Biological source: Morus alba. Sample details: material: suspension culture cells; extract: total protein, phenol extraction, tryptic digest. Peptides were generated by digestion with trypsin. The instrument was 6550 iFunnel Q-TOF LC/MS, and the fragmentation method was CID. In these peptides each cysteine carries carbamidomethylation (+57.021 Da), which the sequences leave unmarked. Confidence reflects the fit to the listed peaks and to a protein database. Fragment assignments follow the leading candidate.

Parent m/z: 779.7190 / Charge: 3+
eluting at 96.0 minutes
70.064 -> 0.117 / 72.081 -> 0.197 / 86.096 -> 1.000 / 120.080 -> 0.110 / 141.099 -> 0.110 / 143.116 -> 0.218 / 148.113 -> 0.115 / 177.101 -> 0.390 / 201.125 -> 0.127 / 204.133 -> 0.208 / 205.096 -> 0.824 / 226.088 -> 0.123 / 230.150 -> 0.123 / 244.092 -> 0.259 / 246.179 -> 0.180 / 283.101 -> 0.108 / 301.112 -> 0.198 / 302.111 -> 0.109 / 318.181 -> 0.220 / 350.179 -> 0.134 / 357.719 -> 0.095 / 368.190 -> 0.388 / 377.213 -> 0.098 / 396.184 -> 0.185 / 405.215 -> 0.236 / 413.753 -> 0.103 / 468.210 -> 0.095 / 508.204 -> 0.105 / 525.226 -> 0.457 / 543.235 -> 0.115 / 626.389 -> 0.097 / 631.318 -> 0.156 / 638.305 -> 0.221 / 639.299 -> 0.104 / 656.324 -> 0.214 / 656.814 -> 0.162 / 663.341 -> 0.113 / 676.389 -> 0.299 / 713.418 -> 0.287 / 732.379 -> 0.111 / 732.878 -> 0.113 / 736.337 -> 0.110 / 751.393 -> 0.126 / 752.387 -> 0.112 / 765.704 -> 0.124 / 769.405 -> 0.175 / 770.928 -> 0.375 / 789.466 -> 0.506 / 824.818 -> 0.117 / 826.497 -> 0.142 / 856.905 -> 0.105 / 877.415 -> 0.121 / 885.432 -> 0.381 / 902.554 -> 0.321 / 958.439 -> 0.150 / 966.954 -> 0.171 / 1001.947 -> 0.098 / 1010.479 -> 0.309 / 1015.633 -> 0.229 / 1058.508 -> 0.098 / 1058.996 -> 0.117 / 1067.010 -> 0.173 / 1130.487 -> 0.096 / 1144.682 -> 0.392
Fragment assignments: nothing assigned
Ranked matches: unknown
Precursor neutral mass: 2336.135 Da